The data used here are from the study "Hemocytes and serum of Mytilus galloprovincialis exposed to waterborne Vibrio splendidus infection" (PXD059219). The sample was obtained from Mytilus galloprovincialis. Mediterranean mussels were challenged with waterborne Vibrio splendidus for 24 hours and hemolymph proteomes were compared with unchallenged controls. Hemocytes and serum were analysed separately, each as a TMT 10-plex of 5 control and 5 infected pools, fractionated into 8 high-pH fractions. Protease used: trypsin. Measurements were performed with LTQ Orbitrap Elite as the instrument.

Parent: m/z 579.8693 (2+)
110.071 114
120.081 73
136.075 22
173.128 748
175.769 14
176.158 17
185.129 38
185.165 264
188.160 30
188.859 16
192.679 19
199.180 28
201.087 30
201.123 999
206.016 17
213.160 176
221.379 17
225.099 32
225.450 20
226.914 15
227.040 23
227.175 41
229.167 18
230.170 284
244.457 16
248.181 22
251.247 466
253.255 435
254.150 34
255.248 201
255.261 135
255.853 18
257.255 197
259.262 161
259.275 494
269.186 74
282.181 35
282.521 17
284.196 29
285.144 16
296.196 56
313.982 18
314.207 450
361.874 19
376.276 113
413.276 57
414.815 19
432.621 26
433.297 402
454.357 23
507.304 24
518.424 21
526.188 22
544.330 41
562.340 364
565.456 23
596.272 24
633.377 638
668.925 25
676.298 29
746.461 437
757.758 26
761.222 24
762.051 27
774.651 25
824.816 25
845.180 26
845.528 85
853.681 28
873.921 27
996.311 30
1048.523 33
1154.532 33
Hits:
- SLLVLAEGK[TMT6plex]	99%
Modified residues: a TMT 6/10/11-plex tag on K9
Calculated mass: 1157.7223 Da
Mass error: +1.5 ppm
Backbone bonds with an ion: 7 of 8
Protein match: VWFD domain-containing protein (MGAL_10B075027, A0A8B6DL53)
Position in protein: 1093-1101
What each peak is: [(201.123, "b(2)"), (173.128, "a(2)"), (633.377, "y(4)"), (314.207, "b(3)"), (746.461, "y(5)"), (433.297, "y(2)"), (562.340, "y(3)"), (230.170, "tag ion"), (185.165, "internal LV-CO"), (213.160, "internal LV"), (376.276, "y(1)"), (845.528, "y(6)"), (413.276, "b(4)"), (296.196, "b(3)-H2O"), (544.330, "y(3)-H2O"), (227.175, "internal LL"), (185.129, "internal LA"), (201.087, "internal AE"), (284.196, "internal VLA"), (199.180, "internal LL-CO")]